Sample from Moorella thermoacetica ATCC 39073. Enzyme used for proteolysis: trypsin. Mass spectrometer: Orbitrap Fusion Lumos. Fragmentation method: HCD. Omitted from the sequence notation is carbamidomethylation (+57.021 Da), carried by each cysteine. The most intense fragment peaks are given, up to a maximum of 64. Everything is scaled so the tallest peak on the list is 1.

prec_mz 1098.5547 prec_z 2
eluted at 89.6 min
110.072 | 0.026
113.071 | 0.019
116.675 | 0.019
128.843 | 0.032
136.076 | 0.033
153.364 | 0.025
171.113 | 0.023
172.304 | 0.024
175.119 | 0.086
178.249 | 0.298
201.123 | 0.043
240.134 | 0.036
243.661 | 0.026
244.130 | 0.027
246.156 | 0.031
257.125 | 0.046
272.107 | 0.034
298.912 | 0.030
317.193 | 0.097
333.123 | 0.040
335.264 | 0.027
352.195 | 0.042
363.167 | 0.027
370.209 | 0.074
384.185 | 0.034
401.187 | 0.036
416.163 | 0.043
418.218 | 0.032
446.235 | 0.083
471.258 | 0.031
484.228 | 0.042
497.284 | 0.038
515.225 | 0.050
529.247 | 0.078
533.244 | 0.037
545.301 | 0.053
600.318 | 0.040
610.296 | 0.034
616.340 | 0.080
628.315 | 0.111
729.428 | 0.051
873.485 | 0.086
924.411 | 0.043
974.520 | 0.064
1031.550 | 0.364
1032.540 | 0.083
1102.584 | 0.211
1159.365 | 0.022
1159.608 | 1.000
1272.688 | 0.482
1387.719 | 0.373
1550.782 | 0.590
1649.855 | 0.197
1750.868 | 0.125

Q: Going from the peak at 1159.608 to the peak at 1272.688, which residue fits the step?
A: The separation is 113.080, consistent with leucine or isoleucine (L/I) at residue mass 113.084.

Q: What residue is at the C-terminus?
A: It is arginine (R).

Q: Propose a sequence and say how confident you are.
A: LGSGMTVYDIGAGTGSLAVEAAR (confident)

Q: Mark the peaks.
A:
y(13)	1159.608
y(16)	1550.782
y(14)	1272.688
y(15)	1387.719
y(11)	1031.550
y(12)	1102.584
y(17)	1649.855
b(19)	1750.868
b(7)-H2O	628.315
y(3)	317.193
y(9)	873.485
y(1)	175.119
y(4)	446.235
y(6)	616.340
b(6)-H2O	529.247
y(10)	974.520
y(5)	545.301
y(7)	729.428
int TV	201.123
b(9)	924.411
int GSGM	333.123
b(3)-H2O	240.134
immonium Y	136.076
y(2)	246.156
b(2)	171.113